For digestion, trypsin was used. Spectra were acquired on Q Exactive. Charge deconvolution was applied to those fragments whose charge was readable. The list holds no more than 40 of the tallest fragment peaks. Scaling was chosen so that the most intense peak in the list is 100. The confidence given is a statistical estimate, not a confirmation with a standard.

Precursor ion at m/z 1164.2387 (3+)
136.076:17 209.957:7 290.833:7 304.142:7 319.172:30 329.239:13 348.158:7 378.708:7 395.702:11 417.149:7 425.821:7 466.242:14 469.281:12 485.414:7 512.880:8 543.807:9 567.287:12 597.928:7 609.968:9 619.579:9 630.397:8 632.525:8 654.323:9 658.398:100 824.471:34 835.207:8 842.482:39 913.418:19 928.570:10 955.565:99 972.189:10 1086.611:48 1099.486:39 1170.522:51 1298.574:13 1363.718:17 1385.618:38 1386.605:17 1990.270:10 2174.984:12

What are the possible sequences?
(tmt)-VSLEPSIMYNVTELNSVSQAGEC(cam)VSTFGSR [confident]

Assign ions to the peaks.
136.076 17 imm(Y)
209.957 7 unknown
290.833 7 unknown
304.142 7 unknown
319.172 30 y3
329.239 13 b1
348.158 7 unknown
378.708 7 unknown
395.702 11 unknown
417.149 7 unknown
425.821 7 unknown
466.242 14 y4
469.281 12 unknown
485.414 7 unknown
512.880 8 unknown
543.807 9 unknown
567.287 12 y5
597.928 7 unknown
609.968 9 unknown
619.579 9 unknown
630.397 8 unknown
632.525 8 unknown
654.323 9 y6
658.398 100 b4
824.471 34 b6-H2O
835.207 8 unknown
842.482 39 b6
913.418 19 y8
928.570 10 unknown
955.565 99 b7
972.189 10 unknown
1086.611 48 b8
1099.486 39 y10
1170.522 51 y11
1298.574 13 y12
1363.718 17 b10
1385.618 38 y13
1386.605 17 unknown
1990.270 10 unknown
2174.984 12 unknown

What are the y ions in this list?
y3, y4, y5, y6, y8, y10, y11, y12 and y13.

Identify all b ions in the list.
b1, b4, b6, b7, b8 and b10.

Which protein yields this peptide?
Trafficking protein particle complex subunit 13 (TRAPPC13, A5PLN9), residues 211 to 240.

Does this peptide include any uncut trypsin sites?
Missed sites: 0.